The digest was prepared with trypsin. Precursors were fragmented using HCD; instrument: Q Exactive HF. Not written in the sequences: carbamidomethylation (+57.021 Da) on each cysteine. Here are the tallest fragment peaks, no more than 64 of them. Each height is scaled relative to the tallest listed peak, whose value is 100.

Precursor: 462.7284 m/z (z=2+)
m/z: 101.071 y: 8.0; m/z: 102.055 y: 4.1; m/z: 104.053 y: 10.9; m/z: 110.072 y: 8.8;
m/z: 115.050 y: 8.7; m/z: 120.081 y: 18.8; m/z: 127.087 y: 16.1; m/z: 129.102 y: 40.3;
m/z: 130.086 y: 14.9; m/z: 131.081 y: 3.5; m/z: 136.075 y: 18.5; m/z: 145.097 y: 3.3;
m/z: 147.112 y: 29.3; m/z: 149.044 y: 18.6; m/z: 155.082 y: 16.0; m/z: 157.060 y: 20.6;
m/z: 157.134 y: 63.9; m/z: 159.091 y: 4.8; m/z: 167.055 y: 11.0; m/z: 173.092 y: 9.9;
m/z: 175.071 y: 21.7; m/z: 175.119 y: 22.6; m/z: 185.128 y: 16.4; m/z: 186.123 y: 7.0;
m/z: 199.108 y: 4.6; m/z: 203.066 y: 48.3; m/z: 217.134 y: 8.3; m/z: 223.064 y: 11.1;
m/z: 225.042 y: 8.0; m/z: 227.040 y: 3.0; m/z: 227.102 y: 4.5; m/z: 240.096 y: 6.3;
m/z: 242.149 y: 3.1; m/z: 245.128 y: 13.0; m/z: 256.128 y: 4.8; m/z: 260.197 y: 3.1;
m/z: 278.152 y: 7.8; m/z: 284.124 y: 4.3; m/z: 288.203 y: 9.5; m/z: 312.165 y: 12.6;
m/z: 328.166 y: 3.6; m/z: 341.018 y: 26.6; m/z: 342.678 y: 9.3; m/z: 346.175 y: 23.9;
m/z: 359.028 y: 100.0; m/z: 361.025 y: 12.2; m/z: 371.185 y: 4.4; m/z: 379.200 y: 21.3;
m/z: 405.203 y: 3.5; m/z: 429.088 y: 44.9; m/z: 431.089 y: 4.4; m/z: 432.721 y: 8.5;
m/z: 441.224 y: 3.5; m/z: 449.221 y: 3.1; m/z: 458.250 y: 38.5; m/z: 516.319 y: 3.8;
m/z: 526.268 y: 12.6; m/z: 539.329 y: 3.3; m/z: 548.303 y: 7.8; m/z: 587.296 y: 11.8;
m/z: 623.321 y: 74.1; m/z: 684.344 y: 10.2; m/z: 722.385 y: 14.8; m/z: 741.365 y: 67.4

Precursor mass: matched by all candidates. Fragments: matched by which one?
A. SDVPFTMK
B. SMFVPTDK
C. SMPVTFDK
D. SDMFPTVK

Answer A: SDVPFTMK. Matched b and y ions per candidate: 8 for A, 1 for B, 1 for C and 3 for D.

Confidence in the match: 0.99
Interpreted peaks: 104.053 is M immonium, 120.081 is F immonium, 129.102 is y1-H2O, 130.086 is y1-NH3, 147.112 is y1, 175.071 is a2, 203.066 is b2, 278.152 is y2, 284.124 is b3-H2O, 312.165 is y5++, 328.166 is internal PFT-H2O, 346.175 is internal PFT, 379.200 is y3, 526.268 is y4, 623.321 is y5, 722.385 is y6